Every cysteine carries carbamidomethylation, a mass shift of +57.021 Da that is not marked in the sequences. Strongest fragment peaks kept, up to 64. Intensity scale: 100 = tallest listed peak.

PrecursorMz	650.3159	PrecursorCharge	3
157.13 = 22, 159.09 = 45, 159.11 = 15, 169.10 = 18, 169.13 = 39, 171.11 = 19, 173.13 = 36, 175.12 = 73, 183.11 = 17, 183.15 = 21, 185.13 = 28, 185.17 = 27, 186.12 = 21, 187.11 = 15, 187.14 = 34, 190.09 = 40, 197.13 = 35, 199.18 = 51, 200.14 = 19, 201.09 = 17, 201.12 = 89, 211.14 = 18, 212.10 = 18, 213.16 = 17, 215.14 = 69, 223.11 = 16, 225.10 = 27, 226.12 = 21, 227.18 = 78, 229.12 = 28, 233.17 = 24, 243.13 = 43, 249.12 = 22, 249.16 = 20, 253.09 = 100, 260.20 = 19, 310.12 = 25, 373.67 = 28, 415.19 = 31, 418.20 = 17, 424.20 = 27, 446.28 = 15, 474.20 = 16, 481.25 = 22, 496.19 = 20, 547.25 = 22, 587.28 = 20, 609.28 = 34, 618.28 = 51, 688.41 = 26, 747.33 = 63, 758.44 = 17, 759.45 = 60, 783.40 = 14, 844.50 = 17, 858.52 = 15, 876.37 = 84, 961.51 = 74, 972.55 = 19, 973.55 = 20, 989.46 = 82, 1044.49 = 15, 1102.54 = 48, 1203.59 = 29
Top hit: DHGWIHTLLEEAENER (very strong)
Theoretical neutral mass: 1947.9075 Da
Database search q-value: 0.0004
Residues whose order the peaks leave open: D1-H2, N14-E15
Peak labels:
* 159.09 = imm. W
* 175.12 = y1
* 225.10 = a2
* 253.09 = b2
* 310.12 = b3
* 373.67 = b6(2+)
* 415.19 = b7-18(2+)
* 418.20 = y3
* 424.20 = b7(2+)
* 496.19 = b4
* 547.25 = y4
* 609.28 = b5
* 618.28 = y5
* 747.33 = y6
* 876.37 = y7
* 989.46 = y8
* 1102.54 = y9
* 1203.59 = y10

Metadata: Peptides were produced with trypsin as the protease. Data were collected on Q Exactive.